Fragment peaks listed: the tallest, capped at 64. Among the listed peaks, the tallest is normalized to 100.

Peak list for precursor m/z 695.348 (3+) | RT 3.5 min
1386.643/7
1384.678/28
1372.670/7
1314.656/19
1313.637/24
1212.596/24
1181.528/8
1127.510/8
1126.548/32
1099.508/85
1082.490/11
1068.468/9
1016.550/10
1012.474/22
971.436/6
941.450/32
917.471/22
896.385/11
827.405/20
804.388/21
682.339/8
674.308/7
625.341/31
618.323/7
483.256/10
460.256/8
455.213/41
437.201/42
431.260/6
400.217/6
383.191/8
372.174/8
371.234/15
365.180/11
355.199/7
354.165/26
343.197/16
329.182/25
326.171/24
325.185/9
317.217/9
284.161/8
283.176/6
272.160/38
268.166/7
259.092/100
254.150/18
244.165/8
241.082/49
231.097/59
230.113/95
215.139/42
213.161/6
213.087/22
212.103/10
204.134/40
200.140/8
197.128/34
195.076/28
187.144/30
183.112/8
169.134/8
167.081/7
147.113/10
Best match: EEITQVATISANSDH(+57.02)NIGK - moderate
Annotated peaks: 147.113 is y1, 204.134 is y2, 317.217 is y3, 431.260 is y4, 625.341 is y5, 827.405 is y7, 941.450 is y8, 1012.474 is y9, 1099.508 is y10, 1212.596 is y11, 1313.637 is y12, 1384.678 is y13, 259.092 is b2, 372.174 is b3, 1082.490 is y10-NH3, 241.082 is b2-H2O, 354.165 is b3-H2O, 455.213 is b4-H2O, 682.339 is b6-H2O, 1126.548 is b11-NH3, 231.097 is a2, 187.144 is int IT-CO, 197.128 is int IT-H2O, 212.103 is int TQ-H2O, 215.139 is int IT, 230.113 is int TQ, 254.150 is int VAT-H2O, 272.160 is int VAT, 325.185 is int ITQ-H2O, 329.182 is int TQV, 343.197 is int ITQ, 400.217 is int TQVA

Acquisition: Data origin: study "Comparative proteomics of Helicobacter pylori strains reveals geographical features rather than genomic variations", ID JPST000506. Recorded for this sample: organism: Helicobacter pylori. Digested with trypsin.